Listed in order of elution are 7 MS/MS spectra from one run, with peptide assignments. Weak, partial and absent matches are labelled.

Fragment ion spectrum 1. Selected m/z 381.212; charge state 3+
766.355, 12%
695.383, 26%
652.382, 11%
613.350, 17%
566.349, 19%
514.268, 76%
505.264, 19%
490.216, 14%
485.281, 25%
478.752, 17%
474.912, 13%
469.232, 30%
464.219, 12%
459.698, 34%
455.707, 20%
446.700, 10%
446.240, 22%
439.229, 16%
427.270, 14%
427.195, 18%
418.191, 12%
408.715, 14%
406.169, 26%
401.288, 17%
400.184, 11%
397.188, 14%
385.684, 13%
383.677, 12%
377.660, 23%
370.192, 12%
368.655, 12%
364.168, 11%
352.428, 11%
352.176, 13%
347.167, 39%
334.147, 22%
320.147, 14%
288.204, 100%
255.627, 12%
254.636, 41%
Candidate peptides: {"LARPGAEVDGR selected as M+1": "90%"}
PTMs: none | Matched intensity: 27% | Backbone bonds with an ion: 6 of 10 | Observed mass: 1140.614 Da (M+1 peak) | Stretches of unproven order: R3-P4, G5-A6, D9-R11
Assigned peaks: 514.268 = y10^2+; 347.167 = y3; 695.383 = b7; 446.240 = y4; 505.264 = y10-H2O^2+; 566.349 = b6; 478.752 = y9^2+; 352.176 = y7^2+

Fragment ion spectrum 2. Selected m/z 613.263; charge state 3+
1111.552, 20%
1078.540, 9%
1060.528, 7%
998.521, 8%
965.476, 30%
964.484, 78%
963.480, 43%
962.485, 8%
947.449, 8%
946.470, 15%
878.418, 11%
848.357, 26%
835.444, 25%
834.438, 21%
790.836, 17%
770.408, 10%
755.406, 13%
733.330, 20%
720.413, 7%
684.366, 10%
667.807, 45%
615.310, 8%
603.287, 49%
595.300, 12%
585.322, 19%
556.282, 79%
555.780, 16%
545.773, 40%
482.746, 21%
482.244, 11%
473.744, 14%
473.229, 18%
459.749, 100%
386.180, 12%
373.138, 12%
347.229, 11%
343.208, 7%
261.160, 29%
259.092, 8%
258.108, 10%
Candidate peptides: {"AADDMEN[Deamidated]GDPAAYANRR": "90%"}
PTMs: deamidation on N7 | Matched intensity: 35% | Backbone bonds with an ion: 7 of 16 | Observed mass: 1836.767 Da | Stretches of unproven order: G8-D9, P10-R17
Assigned peaks: 459.749 = y8^2+; 603.287 = y11^2+; 667.807 = y12^2+; 545.773 = y10^2+; 848.357 = y15^2+; 733.330 = y13^2+; 790.836 = y14^2+; 373.138 = b4; 258.108 = b3

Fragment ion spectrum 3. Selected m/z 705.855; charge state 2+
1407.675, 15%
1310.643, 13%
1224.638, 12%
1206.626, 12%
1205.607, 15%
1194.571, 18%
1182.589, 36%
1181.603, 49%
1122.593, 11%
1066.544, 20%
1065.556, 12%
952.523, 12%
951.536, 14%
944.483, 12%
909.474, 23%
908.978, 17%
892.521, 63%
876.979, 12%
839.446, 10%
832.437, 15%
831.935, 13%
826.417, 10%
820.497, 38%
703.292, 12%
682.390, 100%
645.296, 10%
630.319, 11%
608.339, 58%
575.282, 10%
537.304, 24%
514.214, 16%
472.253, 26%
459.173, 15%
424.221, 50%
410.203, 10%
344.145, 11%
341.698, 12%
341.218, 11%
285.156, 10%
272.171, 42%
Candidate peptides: {"VEDDMLVAIGYGK selected as M+1": "99%"}
PTMs: none | Matched intensity: 36% | Backbone bonds with an ion: 9 of 12 | Observed mass: 1409.695 Da (M+1 peak) | Stretches of unproven order: G10-K13
Assigned peaks: 608.339 = y6; 424.221 = y4; 1181.603 = y11; 820.497 = y8; 537.304 = y5; 1066.544 = y10; 459.173 = b4; 951.536 = y9; 1310.643 = y12; 703.292 = b6; 341.218 = internal VAIG; 344.145 = b3

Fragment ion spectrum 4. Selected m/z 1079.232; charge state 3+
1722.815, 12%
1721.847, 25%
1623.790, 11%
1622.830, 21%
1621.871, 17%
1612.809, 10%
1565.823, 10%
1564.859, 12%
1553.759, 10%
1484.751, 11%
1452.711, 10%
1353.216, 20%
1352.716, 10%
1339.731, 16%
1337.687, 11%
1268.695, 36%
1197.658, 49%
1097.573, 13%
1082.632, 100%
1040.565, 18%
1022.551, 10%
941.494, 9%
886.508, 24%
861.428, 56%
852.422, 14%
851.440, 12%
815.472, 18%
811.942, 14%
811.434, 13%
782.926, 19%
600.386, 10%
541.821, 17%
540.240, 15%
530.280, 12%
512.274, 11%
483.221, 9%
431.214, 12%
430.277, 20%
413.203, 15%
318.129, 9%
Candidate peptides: {"TESLVGPSGLVGSSNVQGPQAADPVASQAVAIAR selected as M+2": "99%"}
PTMs: none | Matched intensity: 72% | Backbone bonds with an ion: 17 of 33 | Observed mass: 3234.674 Da (M+2 peak) | Stretches of unproven order: T1-S3, G6-L10, S13-V16, P19-Q20, P24-V25, S27-Q28, A29-V30, A31-R34
Assigned peaks: 1082.632 = y11; 1197.658 = y12; 1268.695 = y13; 886.508 = y9; 430.277 = y4; 1353.216 = y29^2+ isotope; 782.926 = y16^2+; 1040.565 = b11; 815.472 = y8; 1621.871 = y17; 541.821 = y11^2+; 1339.731 = y14; 413.203 = b4-H2O; 811.942 = y17^2+ isotope; 811.434 = y17^2+; 1097.573 = b12; 431.214 = b4; 530.280 = b5; 1564.859 = y16; 512.274 = b5-H2O; 1484.751 = b16; 1612.809 = b17; 1352.716 = y29^2+; 1022.551 = b11-H2O; 600.386 = y6; 318.129 = b3; 941.494 = b10; 483.221 = internal PQAAD

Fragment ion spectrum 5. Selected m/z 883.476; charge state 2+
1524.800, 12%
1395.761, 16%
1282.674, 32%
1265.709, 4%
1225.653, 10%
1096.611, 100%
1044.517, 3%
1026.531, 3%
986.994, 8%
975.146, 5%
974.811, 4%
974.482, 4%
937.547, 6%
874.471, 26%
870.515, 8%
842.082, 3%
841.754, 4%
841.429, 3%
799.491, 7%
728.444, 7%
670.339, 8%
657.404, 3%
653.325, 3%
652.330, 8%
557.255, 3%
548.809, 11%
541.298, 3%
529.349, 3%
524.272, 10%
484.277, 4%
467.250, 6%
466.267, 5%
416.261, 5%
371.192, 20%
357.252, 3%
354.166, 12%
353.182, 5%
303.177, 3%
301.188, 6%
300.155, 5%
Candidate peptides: {"QLELGEPEAAAQLLQR": "99%"}
PTMs: none | Matched intensity: 82% | Backbone bonds with an ion: 11 of 15 | Observed mass: 1764.937 Da | Stretches of unproven order: Q1-L2, P7-E8, Q15-R16
Assigned peaks: 1096.611 = y10; 1282.674 = y12; 874.471 = parent-H2O^2+; 371.192 = b3; 1395.761 = y13; 354.166 = b3-NH3; 1524.800 = y14; 548.809 = y10^2+; 1225.653 = y11; 524.272 = b5-NH3; 652.330 = b6-H2O; 670.339 = b6; 870.515 = y8; 728.444 = y6; 467.250 = b4-NH3; 353.182 = b3-H2O; 300.155 = internal ELG; 466.267 = b4-H2O; 416.261 = y3; 484.277 = b4; 529.349 = y4; 303.177 = y2; 657.404 = y5; 541.298 = b5

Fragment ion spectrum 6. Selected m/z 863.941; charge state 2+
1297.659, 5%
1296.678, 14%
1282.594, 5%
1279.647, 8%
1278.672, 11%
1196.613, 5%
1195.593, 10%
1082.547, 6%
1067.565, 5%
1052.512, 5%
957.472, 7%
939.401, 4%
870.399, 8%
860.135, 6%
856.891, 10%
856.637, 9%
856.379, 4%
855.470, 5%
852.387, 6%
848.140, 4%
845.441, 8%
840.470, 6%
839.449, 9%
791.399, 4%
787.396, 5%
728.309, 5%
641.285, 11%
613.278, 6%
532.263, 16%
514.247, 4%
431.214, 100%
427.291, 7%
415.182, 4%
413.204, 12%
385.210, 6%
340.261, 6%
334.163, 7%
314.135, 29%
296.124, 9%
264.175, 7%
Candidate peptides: {"LLLSPDAELDGATPTDV": "90%"}
PTMs: none | Matched intensity: 60% | Backbone bonds with an ion: 7 of 16 | Observed mass: 1725.867 Da | Stretches of unproven order: P5-E8, L9-D10, G11-A12, T15-V17
Assigned peaks: 431.214 = y4; 314.135 = internal PTD; 532.263 = y5; 1296.678 = b13; 413.204 = y4-H2O; 1278.672 = b13-H2O; 296.124 = internal PTD-H2O; 839.449 = b8; 427.291 = b4; 334.163 = y3; 340.261 = b3; 1282.594 = y13-H2O; 1067.565 = b10; 514.247 = y5-H2O; 415.182 = internal ELDG

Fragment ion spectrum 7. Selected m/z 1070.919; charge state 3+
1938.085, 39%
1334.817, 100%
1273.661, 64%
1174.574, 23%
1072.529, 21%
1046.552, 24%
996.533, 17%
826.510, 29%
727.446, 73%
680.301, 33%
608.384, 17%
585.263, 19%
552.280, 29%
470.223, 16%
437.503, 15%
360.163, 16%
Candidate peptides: {"QADHDIPVAVGAVPFDGSVPAQLVVPLTLQR selected as M+1": "60%", "another sequence or form": "40%"}
Observed mass: 3209.735 Da (M+1 peak)
Assigned peaks: 1334.817 = y12; 727.446 = y6; 1273.661 = b13; 680.301 = b6; 552.280 = b11^2+; 826.510 = y7; 1174.574 = b12

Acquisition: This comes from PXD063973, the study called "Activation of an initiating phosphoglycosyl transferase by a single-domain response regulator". Species of origin: Myxococcus xanthus DK 1622. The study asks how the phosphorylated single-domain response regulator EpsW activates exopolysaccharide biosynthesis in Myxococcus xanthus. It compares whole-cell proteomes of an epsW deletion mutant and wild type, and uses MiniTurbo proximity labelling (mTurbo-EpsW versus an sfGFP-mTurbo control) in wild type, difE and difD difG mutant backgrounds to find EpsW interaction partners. Conditions of this sample: strain: DK1622 background; material: cells. Proteins were proteolysed with trypsin. For these measurements the instrument was Orbitrap Exploris 480 and fragmentation was done by HCD.